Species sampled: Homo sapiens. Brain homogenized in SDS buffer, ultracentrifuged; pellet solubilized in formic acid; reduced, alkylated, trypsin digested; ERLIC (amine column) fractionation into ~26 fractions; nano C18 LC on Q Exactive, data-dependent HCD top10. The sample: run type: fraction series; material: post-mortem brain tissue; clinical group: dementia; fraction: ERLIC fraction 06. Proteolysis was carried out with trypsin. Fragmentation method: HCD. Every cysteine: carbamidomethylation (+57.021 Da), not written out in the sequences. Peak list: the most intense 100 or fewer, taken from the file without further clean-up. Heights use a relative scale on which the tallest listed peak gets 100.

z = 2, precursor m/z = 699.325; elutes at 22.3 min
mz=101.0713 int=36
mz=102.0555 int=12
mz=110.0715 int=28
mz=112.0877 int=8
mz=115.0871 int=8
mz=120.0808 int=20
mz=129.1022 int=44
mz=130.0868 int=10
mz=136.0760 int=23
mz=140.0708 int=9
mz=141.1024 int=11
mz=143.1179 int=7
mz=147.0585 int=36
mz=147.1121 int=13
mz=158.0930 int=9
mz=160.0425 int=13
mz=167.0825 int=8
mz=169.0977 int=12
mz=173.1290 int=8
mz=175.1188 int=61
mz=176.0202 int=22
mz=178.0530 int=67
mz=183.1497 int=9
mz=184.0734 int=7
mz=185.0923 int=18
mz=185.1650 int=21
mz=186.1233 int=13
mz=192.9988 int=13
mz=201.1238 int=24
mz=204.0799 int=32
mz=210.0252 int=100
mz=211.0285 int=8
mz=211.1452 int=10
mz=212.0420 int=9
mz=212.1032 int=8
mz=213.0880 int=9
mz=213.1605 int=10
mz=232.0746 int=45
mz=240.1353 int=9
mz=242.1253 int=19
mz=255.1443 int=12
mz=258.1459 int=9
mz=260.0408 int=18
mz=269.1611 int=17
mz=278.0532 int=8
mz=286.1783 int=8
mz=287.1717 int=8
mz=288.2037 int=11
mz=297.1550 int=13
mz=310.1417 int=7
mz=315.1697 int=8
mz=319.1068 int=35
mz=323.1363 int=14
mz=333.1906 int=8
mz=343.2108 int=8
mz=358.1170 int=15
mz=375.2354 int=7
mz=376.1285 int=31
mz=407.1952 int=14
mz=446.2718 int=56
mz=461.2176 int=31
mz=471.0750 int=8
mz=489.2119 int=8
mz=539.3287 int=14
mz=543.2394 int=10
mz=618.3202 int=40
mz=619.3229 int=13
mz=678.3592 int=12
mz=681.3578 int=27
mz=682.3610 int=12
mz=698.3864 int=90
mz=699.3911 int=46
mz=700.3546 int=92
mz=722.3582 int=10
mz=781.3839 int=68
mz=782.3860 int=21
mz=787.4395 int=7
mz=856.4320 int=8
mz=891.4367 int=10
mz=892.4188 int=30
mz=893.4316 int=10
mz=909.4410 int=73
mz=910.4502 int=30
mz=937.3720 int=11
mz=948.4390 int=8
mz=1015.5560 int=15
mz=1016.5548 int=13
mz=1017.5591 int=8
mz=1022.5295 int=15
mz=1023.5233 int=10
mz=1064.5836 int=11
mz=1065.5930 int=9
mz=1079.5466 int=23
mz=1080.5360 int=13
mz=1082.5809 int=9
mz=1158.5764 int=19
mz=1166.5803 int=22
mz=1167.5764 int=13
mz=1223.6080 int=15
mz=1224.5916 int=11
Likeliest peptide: [+43.0058]-MGSGIQYGDASLR
Certainty: 99%
Elemental formula: C57H92N18O21S; Calculated mass: 1396.6405 Da; Matched intensity: 41%; From protein: Ras-related protein Rab-4B (RAB4B, P61018); Residues: 183-195; Taxon: Homo sapiens; Residues the ladder does not order: G8-D9
Fragment assignments: 101.0713 is immonium Q, 112.0877 is immonium R-NH3, 136.0760 is immonium Y, 147.0585 is a1, 158.0930 is y1-NH3, 175.1188 is y1, 204.0799 is a2, 232.0746 is b2, 240.1353 is SGI-H2O internal, 258.1459 is SGI internal, 288.2037 is y2, 319.1068 is b3, 358.1170 is b4-H2O, 375.2354 is y3, 376.1285 is b4, 446.2718 is y4, 461.2176 is a5, 489.2119 is b5, 618.3202 is y6, 619.3229 is y6 M+1, 781.3839 is y7, 782.3860 is y7 M+1, 891.4367 is y8-H2O, 892.4188 is y8-NH3, 909.4410 is y8, 910.4502 is y8 M+1, 1022.5295 is y9, 1079.5466 is y10, 1166.5803 is y11, 1167.5764 is y11 M+1, 1223.6080 is y12